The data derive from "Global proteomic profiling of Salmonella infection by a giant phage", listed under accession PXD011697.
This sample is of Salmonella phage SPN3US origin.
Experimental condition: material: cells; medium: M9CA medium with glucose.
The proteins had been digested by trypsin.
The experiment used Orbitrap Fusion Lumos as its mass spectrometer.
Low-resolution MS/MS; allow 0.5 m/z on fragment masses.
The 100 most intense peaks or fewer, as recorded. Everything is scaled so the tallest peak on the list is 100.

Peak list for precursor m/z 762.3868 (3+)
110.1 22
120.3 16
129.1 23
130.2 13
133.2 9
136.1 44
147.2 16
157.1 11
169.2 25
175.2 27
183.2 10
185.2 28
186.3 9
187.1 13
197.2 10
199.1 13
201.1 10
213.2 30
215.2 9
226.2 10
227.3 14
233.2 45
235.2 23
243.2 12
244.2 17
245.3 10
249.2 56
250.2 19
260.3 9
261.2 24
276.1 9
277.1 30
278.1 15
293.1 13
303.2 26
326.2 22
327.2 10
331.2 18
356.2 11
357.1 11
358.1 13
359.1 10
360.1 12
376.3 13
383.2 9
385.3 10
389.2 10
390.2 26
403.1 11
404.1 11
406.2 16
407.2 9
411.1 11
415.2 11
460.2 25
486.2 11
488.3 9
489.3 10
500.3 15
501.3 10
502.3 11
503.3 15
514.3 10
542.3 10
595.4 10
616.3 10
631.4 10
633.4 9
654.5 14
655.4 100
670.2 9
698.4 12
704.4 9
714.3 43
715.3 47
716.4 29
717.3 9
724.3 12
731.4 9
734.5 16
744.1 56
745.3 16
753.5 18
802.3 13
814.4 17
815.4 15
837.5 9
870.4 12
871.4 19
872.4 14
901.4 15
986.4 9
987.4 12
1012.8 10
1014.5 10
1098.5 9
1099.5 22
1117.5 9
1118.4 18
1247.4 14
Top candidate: M[Oxidation]IEFVYPHTHLVAGVDEVGR
Reliability: 90%
Alternative assignments: DMLKAGVHFGHQTRYWNPK (5%)
The evidence is split between these peptides.
Molecular formula: C103H157N27O30S
Error: +3.3 ppm
Matched intensity: 23%
Bonds covered: 10 of 19
Order not shown by the fragments: M1-I2, F4-Y6, P7-H10, G14-D16, V18-G19
Annotated peaks for the first candidate:
ion	m/z
imm H	110.1
imm Y	136.1
y1	175.2
a2	233.2
b2-H2O	243.2
b2	261.2
y3	331.2
b3	390.2
y4	460.2
y7-NH3	714.3
y7	731.4
y14++	744.1
y8	802.3
y9	901.4
y10	1014.5